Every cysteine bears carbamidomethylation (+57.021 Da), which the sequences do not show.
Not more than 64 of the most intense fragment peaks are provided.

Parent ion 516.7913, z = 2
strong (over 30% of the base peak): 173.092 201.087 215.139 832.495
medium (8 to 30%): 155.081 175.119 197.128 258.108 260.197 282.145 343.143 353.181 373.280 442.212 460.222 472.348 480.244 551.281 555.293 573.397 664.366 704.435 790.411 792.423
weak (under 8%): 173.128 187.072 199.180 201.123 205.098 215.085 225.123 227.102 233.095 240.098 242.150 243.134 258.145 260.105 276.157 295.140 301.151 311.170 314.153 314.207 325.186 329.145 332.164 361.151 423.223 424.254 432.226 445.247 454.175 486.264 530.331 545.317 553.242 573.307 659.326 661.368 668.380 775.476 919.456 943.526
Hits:
* AEGAMTVLLK	almost certain
PTMs: none
Elemental formula: C45H81N11O14S
Explained intensity: 54%
Bond coverage: 7 of 9
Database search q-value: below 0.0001
Protein: Formate--tetrahydrofolate ligase (fhs1, Q5LNV0)
Organism: Ruegeria pomeroyi
Matched peaks: 260.197 = y2; 373.280 = y3; 472.348 = y4; 573.397 = y5; 704.435 = y6; 775.476 = y7; 832.495 = y8; 201.087 = b2; 258.108 = b3; 329.145 = b4; 943.526 = y9-H2O; 240.098 = b3-H2O; 173.092 = a2; 301.151 = a4; 173.128 = int TV-CO; 187.072 = int EG; 201.123 = int TV; 215.085 = int MT-H2O; 233.095 = int MT; 260.105 = int GAM; 314.153 = int MTV-H2O; 314.207 = int TVL; 332.164 = int MTV; 361.151 = int GAMT; 445.247 = int MTVL

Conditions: The study covers Alteromonas macleodii and Ruegeria pomeroyi DSS-3. Conditions of this sample: strain: DSS-3; material: cells; medium: acetate. enzyme=trypsin. Run on Orbitrap Fusion.